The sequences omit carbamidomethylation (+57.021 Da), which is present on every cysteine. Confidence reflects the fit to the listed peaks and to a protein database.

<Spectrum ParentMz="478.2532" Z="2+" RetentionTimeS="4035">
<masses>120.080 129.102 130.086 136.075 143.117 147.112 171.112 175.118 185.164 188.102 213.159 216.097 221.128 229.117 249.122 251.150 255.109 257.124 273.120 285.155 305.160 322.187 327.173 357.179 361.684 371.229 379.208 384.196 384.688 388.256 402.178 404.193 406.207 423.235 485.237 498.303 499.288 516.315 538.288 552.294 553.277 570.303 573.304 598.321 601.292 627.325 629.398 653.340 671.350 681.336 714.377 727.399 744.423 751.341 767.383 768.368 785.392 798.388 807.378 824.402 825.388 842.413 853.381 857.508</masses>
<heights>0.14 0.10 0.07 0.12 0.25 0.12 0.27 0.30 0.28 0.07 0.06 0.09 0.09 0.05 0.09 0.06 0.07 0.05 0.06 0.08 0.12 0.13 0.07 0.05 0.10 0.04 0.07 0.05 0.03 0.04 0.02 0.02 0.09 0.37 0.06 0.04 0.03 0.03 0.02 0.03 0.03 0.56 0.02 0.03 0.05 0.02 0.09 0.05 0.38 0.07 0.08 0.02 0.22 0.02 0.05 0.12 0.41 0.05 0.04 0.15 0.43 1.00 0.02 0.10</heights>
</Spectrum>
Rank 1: LGNTFTFR
How sure: high, 99%
Modified residues: none | Precursor mass error: -0.5 ppm | Protein: Kinesin-like protein KIF1A (KIF1A, Q12756) | Position in protein: 996-1003 | Species: Homo sapiens | Stretches of unproven order: none
Fragment matches: 842.413 is y7; 570.303 is y4; 825.388 is y7-17; 785.392 is y6; 671.350 is y5; 423.235 is y3; 175.118 is y1; 171.112 is b2; 143.117 is a2; 824.402 is y7-18; 120.080 is imm. F; 322.187 is y2; 768.368 is y6-17; 305.160 is y2-17; 216.097 is int. NT; 221.128 is int. TF-28; 249.122 is int. TF; 406.207 is y3-17; 285.155 is b3; 188.102 is int. NT-28; 327.173 is y5-18^2; 255.109 is int. GNT-18; 273.120 is int. GNT; 384.196 is y6-18^2; 767.383 is y6-18; 653.340 is y5-18; 384.688 is y6-17^2; 553.277 is y4-17; 552.294 is y4-18
Further peaks fit a co-eluting peptide: VLDLQQIK, 2+, precursor 478.79. Ions: 147.112 is y1; 213.159 is b2; 388.256 is y3; 516.315 is y4; 629.398 is y5; 744.423 is y6; 857.508 is y7

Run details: Species in the dataset: Homo sapiens and Mus musculus. Affinity-purified LRRC8A/C volume-regulated anion channel complexes from HEK293 cells (endogenous or overexpressed) were analysed by targeted mass spectrometry. Heavy-labelled reference peptides were used to determine the absolute ratio of LRRC8A to LRRC8C subunits. Digestion protease: trypsin. The data come from Orbitrap Exploris 480.